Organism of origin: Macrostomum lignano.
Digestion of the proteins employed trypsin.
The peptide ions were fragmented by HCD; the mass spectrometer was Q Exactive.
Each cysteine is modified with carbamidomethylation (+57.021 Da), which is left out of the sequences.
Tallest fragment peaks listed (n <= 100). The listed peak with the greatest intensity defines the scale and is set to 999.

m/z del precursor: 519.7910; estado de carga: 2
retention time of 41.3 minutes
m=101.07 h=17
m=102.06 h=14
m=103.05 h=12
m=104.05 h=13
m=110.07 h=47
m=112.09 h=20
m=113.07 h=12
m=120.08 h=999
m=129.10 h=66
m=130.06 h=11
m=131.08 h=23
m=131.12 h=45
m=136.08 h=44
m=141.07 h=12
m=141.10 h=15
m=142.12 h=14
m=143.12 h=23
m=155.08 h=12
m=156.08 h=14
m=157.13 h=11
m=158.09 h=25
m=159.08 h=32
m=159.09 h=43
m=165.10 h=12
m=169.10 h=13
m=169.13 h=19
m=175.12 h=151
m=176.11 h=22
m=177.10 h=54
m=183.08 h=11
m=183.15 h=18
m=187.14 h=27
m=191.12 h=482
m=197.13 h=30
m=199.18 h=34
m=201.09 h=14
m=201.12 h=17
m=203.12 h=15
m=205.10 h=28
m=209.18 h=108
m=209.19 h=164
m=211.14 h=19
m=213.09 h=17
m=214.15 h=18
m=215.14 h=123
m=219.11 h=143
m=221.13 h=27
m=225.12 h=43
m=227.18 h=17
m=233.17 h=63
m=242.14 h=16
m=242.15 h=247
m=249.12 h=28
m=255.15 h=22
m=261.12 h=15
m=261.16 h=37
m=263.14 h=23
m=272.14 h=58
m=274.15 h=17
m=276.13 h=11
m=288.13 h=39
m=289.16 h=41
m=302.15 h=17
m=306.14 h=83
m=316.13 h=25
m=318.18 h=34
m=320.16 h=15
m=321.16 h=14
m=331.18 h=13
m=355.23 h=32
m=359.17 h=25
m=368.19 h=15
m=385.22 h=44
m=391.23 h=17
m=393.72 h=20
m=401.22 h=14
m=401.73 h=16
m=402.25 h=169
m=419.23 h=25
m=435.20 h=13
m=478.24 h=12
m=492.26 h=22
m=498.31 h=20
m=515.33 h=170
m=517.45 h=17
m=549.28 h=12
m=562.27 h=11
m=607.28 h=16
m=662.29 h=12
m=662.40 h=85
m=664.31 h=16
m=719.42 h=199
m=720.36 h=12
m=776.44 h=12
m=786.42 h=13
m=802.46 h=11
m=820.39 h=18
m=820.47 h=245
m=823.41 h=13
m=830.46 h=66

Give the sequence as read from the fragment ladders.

Precursor: m/z 519.7910; charge: 2+; neutral mass: 1037.567 Da.

y fragments, read from the C-terminus, starting with one water and one proton (19.018):
y1 175.12: +156.10 = R
y2 289.16: +114.04 = N
y3 402.25: +113.09 = L/I
y4 515.33: +113.08 = L/I
y5 662.40: +147.07 = F
y6 719.42: +57.02 = G
y7 820.47: +101.05 = T
Last y ion to MH+: 218.10 = maybe A + F; order not shown

Stepping through the b ions from the N-terminus, beginning from a proton (1.007):
b2 219.11: +218.10 = maybe A + F; order not shown
b3 320.16: +101.05 = T

Reading, N- to C-terminus: <218.10>TGFLLNR (unresolved stretches are given as masses). Leu and Ile weigh the same, so both are written L.

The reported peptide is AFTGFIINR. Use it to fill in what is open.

AF weighs 218.106, for the gap of 218.10.
Total: 1037.566 Da calculated, 1037.567 Da from the precursor.

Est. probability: 0.99
Matched peaks: 112.09 immonium R-NH3 | 120.08 immonium F | 131.08 internal TG-CO | 141.07 internal TG-H2O | 158.09 y(1)-NH3 | 159.08 internal TG | 175.12 y(1) | 177.10 internal GF-CO | 191.12 a(2) | 199.18 internal II-CO | 205.10 internal GF | 219.11 b(2) | 221.13 internal FT-CO | 227.18 internal II | 233.17 internal FI-CO | 249.12 internal FT | 261.16 internal FI | 272.14 y(2)-NH3 | 288.13 internal FTG-H2O | 289.16 y(2) | 302.15 b(3)-H2O | 306.14 internal FTG | 318.18 internal GFI | 320.16 b(3) | 359.17 b(4)-H2O | 385.22 y(3)-NH3 | 401.73 y(7)-H2O++ | 402.25 y(3) | 419.23 internal TGFI | 498.31 y(4)-NH3 | 515.33 y(4) | 662.40 y(5) | 719.42 y(6) | 802.46 y(7)-H2O | 820.47 y(7)